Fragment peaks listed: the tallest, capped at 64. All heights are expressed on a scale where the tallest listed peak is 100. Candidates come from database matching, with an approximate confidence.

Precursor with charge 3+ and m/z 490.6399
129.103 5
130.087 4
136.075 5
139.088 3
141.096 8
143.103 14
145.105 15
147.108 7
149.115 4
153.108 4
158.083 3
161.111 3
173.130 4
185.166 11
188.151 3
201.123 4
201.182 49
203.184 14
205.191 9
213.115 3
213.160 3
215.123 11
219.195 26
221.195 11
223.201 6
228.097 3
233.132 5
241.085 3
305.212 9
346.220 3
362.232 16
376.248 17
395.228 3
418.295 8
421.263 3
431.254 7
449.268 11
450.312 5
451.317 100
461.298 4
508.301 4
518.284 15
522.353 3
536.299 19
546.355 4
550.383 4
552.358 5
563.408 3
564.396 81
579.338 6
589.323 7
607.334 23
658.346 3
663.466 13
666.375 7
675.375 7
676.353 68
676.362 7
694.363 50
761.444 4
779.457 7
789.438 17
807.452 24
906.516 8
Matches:
1) (itraq8)-GSSASLVLK(itraq8) [0.90]
Modifications: an iTRAQ 8-plex tag on the N-terminus and an iTRAQ 8-plex tag on K9
Chemical formula: C51[13C]14H116N16[15N]2O19
Theoretical neutral mass: 1468.9075 Da
Error: -6.5 ppm
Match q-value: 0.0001
Protein: Solute carrier family 25 member 3 (SLC25A3, Q00325)
Residues: 296-304
Neutral mass: 1468.898 Da
Assigned peaks: y1 +K(itraq8) (451.32); y2 +L (564.40); y3 +V (663.47); b1 +(itraq8)-G (362.23); b2 +S (449.27); b3 +S (536.30); b4 +A (607.33); b5 +S (694.36); b6 +L (807.45); b7 +V (906.52); b2-H2O (431.25); b3-H2O (518.28); b4-H2O (589.32); b5-H2O (676.35); b6-H2O (789.44); a2 (421.26); a3 (508.30); a4 (579.34); a6 (779.46); internal-SL-CO (173.13); internal-LV-CO (185.17); internal-SL (201.12); internal-LV (213.16); cleaved tag (305.21)

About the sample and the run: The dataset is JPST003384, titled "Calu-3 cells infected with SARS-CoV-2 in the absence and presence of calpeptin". Taxonomy: Homo sapiens. The sample: strain: Calu-3; material: cells. The digest was prepared with trypsin. Instrument used: TripleTOF 5600.